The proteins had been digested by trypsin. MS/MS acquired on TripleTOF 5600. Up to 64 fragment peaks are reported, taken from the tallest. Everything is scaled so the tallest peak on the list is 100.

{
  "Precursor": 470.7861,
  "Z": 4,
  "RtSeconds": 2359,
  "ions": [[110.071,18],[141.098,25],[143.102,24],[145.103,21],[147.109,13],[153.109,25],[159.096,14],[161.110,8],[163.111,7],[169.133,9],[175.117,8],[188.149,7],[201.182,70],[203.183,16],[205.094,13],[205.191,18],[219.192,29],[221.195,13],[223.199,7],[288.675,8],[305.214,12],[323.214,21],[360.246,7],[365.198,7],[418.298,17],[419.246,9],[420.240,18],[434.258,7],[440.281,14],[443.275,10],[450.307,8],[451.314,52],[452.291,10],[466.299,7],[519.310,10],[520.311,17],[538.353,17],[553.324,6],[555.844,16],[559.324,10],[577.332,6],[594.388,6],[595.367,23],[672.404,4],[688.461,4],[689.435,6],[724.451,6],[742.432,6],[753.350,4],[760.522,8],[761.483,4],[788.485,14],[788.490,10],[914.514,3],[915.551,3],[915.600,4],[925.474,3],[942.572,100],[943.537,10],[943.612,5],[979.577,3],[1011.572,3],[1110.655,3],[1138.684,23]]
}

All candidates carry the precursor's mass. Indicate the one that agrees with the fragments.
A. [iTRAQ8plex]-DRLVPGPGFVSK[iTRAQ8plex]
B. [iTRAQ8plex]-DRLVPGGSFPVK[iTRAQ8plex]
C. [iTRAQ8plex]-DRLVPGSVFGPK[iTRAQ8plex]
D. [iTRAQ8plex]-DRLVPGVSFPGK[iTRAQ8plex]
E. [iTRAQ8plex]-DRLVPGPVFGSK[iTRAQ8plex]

Option E, [iTRAQ8plex]-DRLVPGPVFGSK[iTRAQ8plex]. Matching b and y ions: 9 for A, 7 for B, 7 for C, 7 for D and 12 for E.

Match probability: 99%
Annotated peaks: 288.675: b(2)++ | 420.240: b(1) | 443.275: b(5)++ | 451.314: y(1) | 520.311: b(7)++ | 538.353: y(2) | 559.324: b(2)-NH3 | 595.367: y(3) | 672.404: b(3)-NH3 | 689.435: b(3) | 742.432: y(4) | 788.490: b(4) | 942.572: b(6) | 1138.684: b(8)